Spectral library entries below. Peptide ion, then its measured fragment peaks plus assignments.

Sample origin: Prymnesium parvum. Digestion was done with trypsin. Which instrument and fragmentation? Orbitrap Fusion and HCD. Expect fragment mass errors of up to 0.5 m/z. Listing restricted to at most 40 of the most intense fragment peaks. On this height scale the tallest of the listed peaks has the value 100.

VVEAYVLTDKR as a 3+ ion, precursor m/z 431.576
```text
• 129.17 30
• 130.12 15
• 131.14 29
• 136.10 100 Imm-Y
• 147.14 26
• 148.11 11
• 157.14 12 y1-H2O
• 159.14 15
• 169.12 15
• 171.16 60 a2
• 173.17 27
• 175.15 53 y1
• 183.06 24
• 185.06 19
• 186.04 14
• 187.14 27
• 199.18 25 b2
• 201.08 47
• 207.11 37
• 219.09 11
• 225.06 11
• 227.15 15
• 229.23 20
• 235.08 27
• 286.12 11
• 303.25 87 y2
• 314.84 18
• 369.22 23
• 418.29 26 y3
• 507.13 12
• 519.13 15
• 519.47 11
• 617.41 12
• 619.38 19
• 620.36 50
• 628.40 19
• 632.43 54 y5
• 731.47 27 y6
• 748.44 15
• 894.52 14 y7
```
Certainty: 0.99